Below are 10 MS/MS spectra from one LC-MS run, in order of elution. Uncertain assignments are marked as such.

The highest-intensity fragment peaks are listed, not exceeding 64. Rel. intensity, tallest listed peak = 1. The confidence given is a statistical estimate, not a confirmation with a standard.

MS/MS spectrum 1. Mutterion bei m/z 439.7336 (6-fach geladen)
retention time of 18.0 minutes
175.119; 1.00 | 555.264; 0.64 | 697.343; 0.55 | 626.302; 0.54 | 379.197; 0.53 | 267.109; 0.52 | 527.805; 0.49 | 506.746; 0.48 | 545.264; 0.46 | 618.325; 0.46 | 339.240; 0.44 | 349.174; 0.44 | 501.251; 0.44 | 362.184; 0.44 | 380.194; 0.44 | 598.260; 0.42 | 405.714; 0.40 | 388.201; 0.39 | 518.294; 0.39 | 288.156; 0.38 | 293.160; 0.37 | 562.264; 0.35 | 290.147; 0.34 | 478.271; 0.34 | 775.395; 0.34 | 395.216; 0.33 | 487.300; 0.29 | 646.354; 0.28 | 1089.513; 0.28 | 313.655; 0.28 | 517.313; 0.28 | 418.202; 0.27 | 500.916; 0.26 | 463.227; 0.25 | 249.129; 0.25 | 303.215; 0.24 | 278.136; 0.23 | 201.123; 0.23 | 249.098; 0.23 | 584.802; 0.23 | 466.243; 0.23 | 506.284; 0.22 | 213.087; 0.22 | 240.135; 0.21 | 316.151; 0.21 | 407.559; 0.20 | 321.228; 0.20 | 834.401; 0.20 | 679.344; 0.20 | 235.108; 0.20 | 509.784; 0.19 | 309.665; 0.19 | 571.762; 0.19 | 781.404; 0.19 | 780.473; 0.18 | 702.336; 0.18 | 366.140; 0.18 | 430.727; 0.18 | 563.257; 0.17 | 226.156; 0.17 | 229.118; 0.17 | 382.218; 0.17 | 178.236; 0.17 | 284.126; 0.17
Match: KPIPDDQKLPPDAKPSASEGEEKR with an M+1 precursor
Chance of being right: 90%
Not ruled out: none
Chemical formula: C113H186N32O40
Bond coverage: 10 of 23
Peak annotations: 175.119: y1, 226.156: b2, 284.126: int PDA, 303.215: y2, 309.665: y5^2, 321.228: b3-H2O, 339.240: b3, 500.916: y14^3, 501.251: y14^3 M+1, 509.784: b9-NH3^2, 518.294: b9^2, 545.264: y10^2, 618.325: y5, 702.336: y13^2, 834.401: y7, 1089.513: y10

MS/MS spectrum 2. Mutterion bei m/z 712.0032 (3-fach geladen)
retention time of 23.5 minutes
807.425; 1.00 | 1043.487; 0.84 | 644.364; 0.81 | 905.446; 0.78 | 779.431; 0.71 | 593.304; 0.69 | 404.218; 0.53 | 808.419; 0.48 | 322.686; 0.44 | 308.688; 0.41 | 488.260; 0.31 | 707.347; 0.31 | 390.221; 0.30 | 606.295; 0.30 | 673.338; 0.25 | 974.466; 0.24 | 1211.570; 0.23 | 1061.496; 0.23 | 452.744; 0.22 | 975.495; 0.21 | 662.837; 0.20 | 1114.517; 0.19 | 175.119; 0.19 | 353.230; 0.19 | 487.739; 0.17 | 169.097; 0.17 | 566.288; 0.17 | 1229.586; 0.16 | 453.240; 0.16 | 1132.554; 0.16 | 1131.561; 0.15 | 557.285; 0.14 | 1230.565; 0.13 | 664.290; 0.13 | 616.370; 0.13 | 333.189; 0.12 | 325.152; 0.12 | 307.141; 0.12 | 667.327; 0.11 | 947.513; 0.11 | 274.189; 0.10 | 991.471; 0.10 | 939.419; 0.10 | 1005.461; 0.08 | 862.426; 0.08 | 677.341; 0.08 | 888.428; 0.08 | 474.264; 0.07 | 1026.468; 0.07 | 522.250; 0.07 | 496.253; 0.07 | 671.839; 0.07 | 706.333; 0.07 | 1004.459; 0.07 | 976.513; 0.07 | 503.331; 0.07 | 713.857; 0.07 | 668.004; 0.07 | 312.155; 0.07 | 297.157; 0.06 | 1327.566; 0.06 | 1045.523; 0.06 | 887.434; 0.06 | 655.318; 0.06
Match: PVRPGHYPASS[Phospho]PTNPYGTR
Chance of being right: 98%
Not ruled out: none
Chemical formula: C91H137N28O30P
Precursor error: +4.0 ppm
Bond coverage: 11 of 18
Peak annotations: 169.097: int PA, 175.119: y1, 297.157: y5^2, 322.686: b6^2, 333.189: y3, 353.230: b3, 404.218: b7^2, 452.744: b8^2, 487.739: y9-H3PO4^2, 488.260: b9^2, 496.253: y4, 566.288: b11-H3PO4^2, 593.304: y5, 616.370: a6, 644.364: b6, 664.290: y12^2, 706.333: parent-NH3^3, 707.347: y6, 779.431: a7, 807.425: b7, 887.434: y8-H2O, 888.428: y8-NH3, 905.446: y8, 974.466: y9-H3PO4, 1045.523: b10-NH3, 1061.496: y10-H3PO4, 1131.561: b11-H3PO4, 1229.586: y12-H3PO4, 1327.566: y12

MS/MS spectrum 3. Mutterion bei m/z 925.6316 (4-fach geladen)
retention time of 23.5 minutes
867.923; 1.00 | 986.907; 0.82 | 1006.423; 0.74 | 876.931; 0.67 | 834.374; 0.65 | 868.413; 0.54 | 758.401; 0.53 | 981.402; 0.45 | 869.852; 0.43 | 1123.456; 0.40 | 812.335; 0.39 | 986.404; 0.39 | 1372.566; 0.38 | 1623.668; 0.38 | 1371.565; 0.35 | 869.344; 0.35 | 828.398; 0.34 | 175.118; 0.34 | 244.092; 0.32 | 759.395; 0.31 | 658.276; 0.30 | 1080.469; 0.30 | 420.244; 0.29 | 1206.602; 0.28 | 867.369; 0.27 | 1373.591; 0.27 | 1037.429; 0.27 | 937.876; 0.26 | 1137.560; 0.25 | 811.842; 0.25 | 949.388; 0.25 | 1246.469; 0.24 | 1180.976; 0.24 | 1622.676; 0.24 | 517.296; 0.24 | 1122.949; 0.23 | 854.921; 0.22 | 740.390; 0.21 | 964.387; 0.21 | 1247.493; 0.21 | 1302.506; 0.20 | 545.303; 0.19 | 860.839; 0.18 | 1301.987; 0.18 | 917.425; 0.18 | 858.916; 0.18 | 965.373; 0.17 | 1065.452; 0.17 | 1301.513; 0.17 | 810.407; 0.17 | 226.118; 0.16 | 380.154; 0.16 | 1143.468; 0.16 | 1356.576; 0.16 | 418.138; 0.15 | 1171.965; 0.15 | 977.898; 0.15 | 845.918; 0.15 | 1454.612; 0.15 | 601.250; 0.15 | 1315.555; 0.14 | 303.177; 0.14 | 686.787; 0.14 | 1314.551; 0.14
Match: KNMYSGGENVQMN[Deamidated]GDTPHDGGHGGGGHGDC[Carbamidomethyl]EELQR with an M+1 precursor
Chance of being right: 85%
Not ruled out: none
Chemical formula: C146H220N50O58S3
Bond coverage: 17 of 34
Peak annotations: 175.118: y1, 226.118: b2-NH3, 244.092: int GGE, 303.177: y2, 545.303: y4, 601.250: int PHDGGH, 811.842: y16^2, 834.374: y6, 860.839: y17-NH3^2, 867.369: b8, 869.344: y17^2, 869.852: y17^2 M+1, 937.876: y18^2, 949.388: y7, 964.387: b9-NH3, 977.898: y19-NH3^2, 981.402: b9, 986.404: y19^2, 986.907: y19^2 M+1, 1006.423: y8, 1080.469: b10, 1122.949: y22^2, 1123.456: y22^2 M+1, 1143.468: y9, 1171.965: y23-NH3^2, 1301.513: y25-NH3^2, 1314.551: y12, 1315.555: y12 M+1, 1371.565: y13, 1372.566: y13 M+1, 1454.612: b13, 1622.676: y16, 1623.668: y16 M+1

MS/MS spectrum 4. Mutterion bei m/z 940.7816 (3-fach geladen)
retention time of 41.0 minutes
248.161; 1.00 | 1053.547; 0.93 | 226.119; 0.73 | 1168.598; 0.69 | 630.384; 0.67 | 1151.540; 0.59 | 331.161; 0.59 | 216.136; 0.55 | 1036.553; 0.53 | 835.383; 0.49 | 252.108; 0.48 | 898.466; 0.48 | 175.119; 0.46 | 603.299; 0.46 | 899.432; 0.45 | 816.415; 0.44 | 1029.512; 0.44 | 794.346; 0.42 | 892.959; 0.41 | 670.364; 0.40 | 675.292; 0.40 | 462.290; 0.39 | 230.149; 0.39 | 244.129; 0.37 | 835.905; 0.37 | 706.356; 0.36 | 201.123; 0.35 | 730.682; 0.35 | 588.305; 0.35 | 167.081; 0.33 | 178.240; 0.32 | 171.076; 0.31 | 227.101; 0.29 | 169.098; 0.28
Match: SKDKEDLVC[Carbamidomethyl]SAALHNPQES[Phospho]PATLTK with an M+1 precursor
Chance of being right: 45%
Not ruled out: SKDKEDLVC[Carbamidomethyl]SAALHN[Deamidated]PQES[Phospho]PATLTK (confidence 45%)
Peak annotations for the leading candidate: 216.136: b2, 230.149: y2-H2O, 248.161: y2, 331.161: b3, 462.290: y4, 588.305: b5, 630.384: y6, 816.415: b7, 898.466: b8-NH3, 1053.547: y10-H3PO4, 1151.540: y10

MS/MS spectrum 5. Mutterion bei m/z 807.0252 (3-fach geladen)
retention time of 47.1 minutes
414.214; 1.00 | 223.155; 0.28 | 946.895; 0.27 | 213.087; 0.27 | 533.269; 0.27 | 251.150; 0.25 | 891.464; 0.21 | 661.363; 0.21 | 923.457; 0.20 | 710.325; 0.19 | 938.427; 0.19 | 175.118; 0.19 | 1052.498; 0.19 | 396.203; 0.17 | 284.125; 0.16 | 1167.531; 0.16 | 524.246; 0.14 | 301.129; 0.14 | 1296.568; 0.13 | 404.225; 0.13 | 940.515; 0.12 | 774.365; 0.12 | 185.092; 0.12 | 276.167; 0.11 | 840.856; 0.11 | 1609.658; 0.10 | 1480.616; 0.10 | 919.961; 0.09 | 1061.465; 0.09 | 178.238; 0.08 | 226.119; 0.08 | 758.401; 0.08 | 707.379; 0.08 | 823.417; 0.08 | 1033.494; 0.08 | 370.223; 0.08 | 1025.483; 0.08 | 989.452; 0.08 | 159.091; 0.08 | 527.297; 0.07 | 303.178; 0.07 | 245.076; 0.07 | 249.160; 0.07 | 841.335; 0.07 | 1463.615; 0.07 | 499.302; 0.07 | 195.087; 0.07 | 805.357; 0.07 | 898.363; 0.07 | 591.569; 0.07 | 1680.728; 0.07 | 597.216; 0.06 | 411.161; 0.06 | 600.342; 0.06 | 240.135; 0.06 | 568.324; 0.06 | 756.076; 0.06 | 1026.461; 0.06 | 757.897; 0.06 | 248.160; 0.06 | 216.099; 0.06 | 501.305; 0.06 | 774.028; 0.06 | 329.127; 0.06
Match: IYHLPDAES[Dehydrated]DEDEDFKEQTR
Chance of being right: 50%
Not ruled out: IYHLPDAESD[Dehydrated]EDEDFKEQTR (confidence 35%)
Peak annotations for the leading candidate: 175.118: y1, 185.092: int PD-CO, 213.087: int PD, 223.155: int HL-CO, 245.076: int DE, 249.160: a2, 251.150: int HL, 276.167: y2, 284.125: int PDA, 301.129: int YH, 396.203: b3-H2O, 404.225: y3, 414.214: b3, 499.302: a4, 527.297: b4, 533.269: y4, 597.216: int PDAES[Dehydrated]D, 661.363: y5, 840.856: y14^2, 898.363: y15^2, 923.457: y7, 946.895: y16^2, 1052.498: y8, 1167.531: y9, 1296.568: y10, 1480.616: y12, 1609.658: y13

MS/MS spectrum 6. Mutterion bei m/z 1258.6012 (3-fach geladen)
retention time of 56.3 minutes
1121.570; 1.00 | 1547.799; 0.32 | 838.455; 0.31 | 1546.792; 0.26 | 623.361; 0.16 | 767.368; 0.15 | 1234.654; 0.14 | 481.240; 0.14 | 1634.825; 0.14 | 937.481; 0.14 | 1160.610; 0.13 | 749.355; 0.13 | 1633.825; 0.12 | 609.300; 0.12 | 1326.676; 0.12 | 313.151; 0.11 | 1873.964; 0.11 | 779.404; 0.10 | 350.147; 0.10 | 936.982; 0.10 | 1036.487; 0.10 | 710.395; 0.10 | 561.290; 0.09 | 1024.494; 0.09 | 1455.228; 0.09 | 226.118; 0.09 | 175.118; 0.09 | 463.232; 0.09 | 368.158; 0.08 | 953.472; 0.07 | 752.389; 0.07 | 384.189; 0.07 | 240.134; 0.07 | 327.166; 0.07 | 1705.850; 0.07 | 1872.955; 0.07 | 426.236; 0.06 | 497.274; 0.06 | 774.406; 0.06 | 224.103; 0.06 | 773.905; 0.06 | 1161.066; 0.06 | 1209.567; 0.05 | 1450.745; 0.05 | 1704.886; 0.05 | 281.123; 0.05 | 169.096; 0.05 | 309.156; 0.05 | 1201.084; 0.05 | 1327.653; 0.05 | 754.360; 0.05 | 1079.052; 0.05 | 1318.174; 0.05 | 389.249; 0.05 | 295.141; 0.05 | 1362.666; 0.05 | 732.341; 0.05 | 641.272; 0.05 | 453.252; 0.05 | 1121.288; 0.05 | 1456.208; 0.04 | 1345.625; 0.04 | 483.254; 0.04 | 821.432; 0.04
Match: GS[Phospho]PGSIQGTPC[Carbamidomethyl]PGTQLGPQPAASPSQLPADQSPHTLR with an M+1 precursor
Chance of being right: 45%
Not ruled out: GSPGSIQGT[Phospho]PC[Carbamidomethyl]PGTQLGPQPAASPSQLPADQSPHTLR with an M+1 precursor (confidence 15%); GSPGS[Phospho]IQGTPC[Carbamidomethyl]PGTQLGPQ[Deamidated]PAASPSQLPADQSPHTLR (confidence 10%); GSPGS[Phospho]IQGTPC[Carbamidomethyl]PGTQLGPQPAASPSQLPADQSPHTLR with an M+1 precursor (confidence 10%)
Peak annotations for the leading candidate: 169.096: int PA, 175.118: y1, 224.103: b3-H3PO4, 226.118: int PQ, 240.134: int PAA, 281.123: b4-H3PO4, 295.141: int PSQ-H2O, 313.151: int PSQ, 327.166: int PAAS, 368.158: b5-H3PO4, 384.189: int QGTP, 389.249: y3, 426.236: int PSQL, 481.240: b6-H3PO4, 483.254: int PGSIQ, 497.274: int PGTQL, 561.290: y10^2, 609.300: b7-H3PO4, 623.361: y5, 641.272: int PC[Carbamidomethyl]PGTQ, 710.395: y6, 767.368: b9-H3PO4, 773.905: y14^2, 774.406: y14^2 M+1, 821.432: y7-NH3, 838.455: y7, 936.982: y18^2, 937.481: y18^2 M+1, 953.472: y8, 1121.570: y10, 1234.654: y11, 1546.792: y14, 1547.799: y14 M+1, 1633.825: y15, 1634.825: y15 M+1, 1704.886: y16, 1872.955: y18, 1873.964: y18 M+1

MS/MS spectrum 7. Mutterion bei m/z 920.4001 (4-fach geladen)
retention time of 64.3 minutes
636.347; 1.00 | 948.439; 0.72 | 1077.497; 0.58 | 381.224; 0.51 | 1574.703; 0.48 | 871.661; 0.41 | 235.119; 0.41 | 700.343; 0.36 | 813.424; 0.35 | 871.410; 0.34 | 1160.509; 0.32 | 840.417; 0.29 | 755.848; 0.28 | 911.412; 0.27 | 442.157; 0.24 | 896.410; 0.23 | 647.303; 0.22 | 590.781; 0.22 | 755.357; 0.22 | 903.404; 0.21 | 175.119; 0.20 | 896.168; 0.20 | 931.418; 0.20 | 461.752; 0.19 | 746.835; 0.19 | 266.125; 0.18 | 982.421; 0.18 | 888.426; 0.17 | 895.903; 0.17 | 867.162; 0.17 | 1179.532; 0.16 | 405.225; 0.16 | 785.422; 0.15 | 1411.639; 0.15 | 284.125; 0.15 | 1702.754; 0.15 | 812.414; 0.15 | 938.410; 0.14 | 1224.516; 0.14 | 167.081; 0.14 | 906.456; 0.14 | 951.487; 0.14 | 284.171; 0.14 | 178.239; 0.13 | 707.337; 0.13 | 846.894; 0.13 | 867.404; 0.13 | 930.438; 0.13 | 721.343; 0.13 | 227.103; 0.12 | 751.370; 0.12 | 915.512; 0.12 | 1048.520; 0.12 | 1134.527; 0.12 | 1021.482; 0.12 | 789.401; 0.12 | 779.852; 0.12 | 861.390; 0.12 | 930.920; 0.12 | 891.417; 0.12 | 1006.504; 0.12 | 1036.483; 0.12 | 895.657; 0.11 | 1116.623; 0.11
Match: FRTPS[Phospho]ELHNDNFS[Phospho]LSTIAEGSHPNDDPSAPHK with an M+1 precursor
Chance of being right: 55%
Not ruled out: FRTPS[Phospho]ELHNDNFSLS[Phospho]TIAEGSHPNDDPSAPHK with an M+1 precursor (confidence 15%); FRTPS[Phospho]ELHNDNFSLST[Phospho]IAEGSHPNDDPSAPHK with an M+1 precursor (confidence 5%); FRT[Phospho]PSELHNDNFS[Phospho]LSTIAEGSHPNDDPSAPHK with an M+1 precursor (confidence 5%)
Peak annotations for the leading candidate: 284.171: y2, 381.224: y3, 405.225: b3, 442.157: int PNDD, 636.347: y6, 647.303: b11-H3PO4^2, 700.343: b6-H3PO4, 751.370: y7, 779.852: y15^2, 813.424: b7-H3PO4, 895.657: parent-H3PO4^4, 895.903: parent-H3PO4^4 M+1, 911.412: b7, 930.438: y18^2, 1021.482: y20-H3PO4^2, 1077.497: y10, 1160.509: b19^2, 1179.532: b10-H3PO4

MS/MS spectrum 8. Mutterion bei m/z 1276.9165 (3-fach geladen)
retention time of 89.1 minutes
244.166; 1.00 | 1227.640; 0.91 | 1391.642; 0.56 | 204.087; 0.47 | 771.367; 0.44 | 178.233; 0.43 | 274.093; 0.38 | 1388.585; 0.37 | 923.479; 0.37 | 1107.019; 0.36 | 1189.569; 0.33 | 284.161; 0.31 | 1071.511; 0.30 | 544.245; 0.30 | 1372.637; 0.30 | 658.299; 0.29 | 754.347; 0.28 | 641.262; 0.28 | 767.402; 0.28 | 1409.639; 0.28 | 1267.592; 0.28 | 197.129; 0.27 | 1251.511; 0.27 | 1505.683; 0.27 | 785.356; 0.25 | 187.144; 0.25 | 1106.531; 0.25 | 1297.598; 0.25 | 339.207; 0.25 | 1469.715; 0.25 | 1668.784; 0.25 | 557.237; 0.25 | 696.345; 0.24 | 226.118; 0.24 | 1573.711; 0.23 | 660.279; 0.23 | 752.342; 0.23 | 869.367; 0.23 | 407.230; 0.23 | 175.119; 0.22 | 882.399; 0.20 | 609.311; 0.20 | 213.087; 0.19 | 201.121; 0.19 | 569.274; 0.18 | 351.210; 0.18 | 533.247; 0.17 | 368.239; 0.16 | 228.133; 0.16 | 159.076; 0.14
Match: T[Phospho]LSMENIQSLNAAYATSGPMYLSDHEGVASTTYPK with an M+1 precursor
Chance of being right: 55%
Not ruled out: TLS[Phospho]MENIQSLNAAYATSGPMYLSDHEGVASTTYPK with an M+1 precursor (confidence 30%)
Peak annotations for the leading candidate: 197.129: b2-H3PO4, 228.133: int GVA, 244.166: y2, 284.161: b3-H3PO4, 407.230: y3, 544.245: b5-H3PO4, 658.299: b6-H3PO4, 696.345: y6, 767.402: y7, 771.367: b7-H3PO4, 923.479: y9, 1106.531: y21^2, 1189.569: y11, 1372.637: y26^2, 1388.585: b25^2, 1391.642: y13

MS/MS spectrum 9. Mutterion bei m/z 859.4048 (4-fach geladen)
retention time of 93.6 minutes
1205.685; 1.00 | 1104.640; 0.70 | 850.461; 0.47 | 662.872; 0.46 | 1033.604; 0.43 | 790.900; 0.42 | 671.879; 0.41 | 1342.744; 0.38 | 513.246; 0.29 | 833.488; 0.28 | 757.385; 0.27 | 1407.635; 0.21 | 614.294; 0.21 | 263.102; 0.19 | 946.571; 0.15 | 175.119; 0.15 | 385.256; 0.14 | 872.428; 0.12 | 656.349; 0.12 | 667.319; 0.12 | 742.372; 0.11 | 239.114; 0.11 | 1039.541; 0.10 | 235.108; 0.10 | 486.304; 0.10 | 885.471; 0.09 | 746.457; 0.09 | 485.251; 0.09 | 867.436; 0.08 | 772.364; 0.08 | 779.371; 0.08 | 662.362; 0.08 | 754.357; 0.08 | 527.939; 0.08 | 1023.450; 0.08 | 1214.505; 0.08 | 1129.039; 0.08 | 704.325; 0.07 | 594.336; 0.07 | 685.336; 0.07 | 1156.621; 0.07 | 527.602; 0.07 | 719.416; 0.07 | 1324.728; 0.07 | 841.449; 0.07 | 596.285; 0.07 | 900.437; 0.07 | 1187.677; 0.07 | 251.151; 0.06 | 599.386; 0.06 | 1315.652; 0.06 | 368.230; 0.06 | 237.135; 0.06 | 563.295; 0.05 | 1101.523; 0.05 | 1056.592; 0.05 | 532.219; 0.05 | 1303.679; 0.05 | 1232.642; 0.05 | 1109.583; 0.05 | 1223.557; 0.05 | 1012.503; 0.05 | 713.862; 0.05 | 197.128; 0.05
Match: unidentified

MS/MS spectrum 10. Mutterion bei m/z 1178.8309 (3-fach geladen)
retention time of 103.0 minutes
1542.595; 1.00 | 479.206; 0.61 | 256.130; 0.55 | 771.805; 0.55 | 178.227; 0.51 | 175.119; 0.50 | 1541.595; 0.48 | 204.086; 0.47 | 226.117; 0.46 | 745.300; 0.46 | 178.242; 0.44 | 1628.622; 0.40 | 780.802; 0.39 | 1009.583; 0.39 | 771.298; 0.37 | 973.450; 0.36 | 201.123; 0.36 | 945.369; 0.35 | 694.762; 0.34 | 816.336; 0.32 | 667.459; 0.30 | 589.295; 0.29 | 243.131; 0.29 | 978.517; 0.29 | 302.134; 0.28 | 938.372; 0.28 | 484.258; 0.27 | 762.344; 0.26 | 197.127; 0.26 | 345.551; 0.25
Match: SSVSDLVNSLTSEMLMLSPGS[Phospho]EEDEAHEGC[Carbamidomethyl]SR with an M+1 precursor
Chance of being right: 60%
Not ruled out: none
Peak annotations: 175.119: y1, 256.130: b3-H2O, 302.134: int VSD, 479.206: y4, 745.300: y6, 771.298: y14-H3PO4^2, 771.805: y14-H3PO4^2 M+1, 816.336: y7, 945.369: y8, 1541.595: y14-H3PO4, 1542.595: y14-H3PO4 M+1, 1628.622: y15-H3PO4

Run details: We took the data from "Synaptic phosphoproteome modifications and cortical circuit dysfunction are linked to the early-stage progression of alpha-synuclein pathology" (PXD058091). The specimen is from Mus musculus. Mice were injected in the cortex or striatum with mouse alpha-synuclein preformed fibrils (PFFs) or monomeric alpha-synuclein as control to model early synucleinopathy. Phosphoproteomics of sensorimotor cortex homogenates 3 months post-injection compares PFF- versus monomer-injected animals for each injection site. The sample: strain: C57; material: sensorimotor cortex homogenate; treatment: alpha-synuclein preformed fibrils; time: 3 months post-injection; extract: phosphopeptide enrichment (PolyMAC). The proteins were cleaved with trypsin. Note that the data were acquired on Orbitrap Fusion Lumos with HCD fragmentation.